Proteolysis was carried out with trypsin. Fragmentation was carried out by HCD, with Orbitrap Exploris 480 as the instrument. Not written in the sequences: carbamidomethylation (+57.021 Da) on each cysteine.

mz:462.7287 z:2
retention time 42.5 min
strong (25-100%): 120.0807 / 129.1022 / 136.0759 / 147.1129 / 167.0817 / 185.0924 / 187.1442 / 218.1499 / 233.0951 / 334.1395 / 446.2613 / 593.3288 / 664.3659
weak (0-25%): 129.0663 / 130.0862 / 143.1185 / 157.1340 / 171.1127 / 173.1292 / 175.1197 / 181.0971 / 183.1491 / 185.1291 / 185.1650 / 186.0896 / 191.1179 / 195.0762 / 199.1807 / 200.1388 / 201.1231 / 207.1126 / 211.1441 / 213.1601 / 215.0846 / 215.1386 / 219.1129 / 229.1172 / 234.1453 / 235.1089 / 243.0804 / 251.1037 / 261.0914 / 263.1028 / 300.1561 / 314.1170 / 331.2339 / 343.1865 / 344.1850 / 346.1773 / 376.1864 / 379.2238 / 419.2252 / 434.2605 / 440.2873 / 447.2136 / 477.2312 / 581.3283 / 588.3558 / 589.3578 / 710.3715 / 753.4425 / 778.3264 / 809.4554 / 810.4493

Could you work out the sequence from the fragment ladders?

The neutral mass of the precursor (m/z 462.7287, 2+) is 923.443 Da.

y series read C-terminus first; origin at water plus a proton (19.018):
y1 147.1129: +128.0951 = K
y2 218.1499: +71.0370 = A
y3 331.2339: +113.0840 = L/I
y4 446.2613: +115.0274 = D
y5 593.3288: +147.0675 = F
y6 664.3659: +71.0371 = A
From the end of the y ladder to the whole peptide (MH+): 260.08 = a gap that may be E + M (this step gives no order)

Combined: {260.08}AFDLAK. These steps give only the mass of each gap. Mass does not tell L from I, so L stands for either.

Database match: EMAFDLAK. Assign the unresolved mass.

The gap of 260.08 is EM, calculated 260.083.
Whole peptide: calculated 923.442 Da, measured 923.443.

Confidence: 99%
Annotation:
imm(F)	120.08
y1-18	129.10
y1-17	130.09
y1	147.11
y2-18	200.14
y2-17	201.12
y2	218.15
a2	233.10
b2-18	243.08
b2	261.09
int. DLA	300.16
b3-18	314.12
y3	331.23
int. AFD	334.14
int. FDL	376.19
y4	446.26
y5	593.33
y6	664.37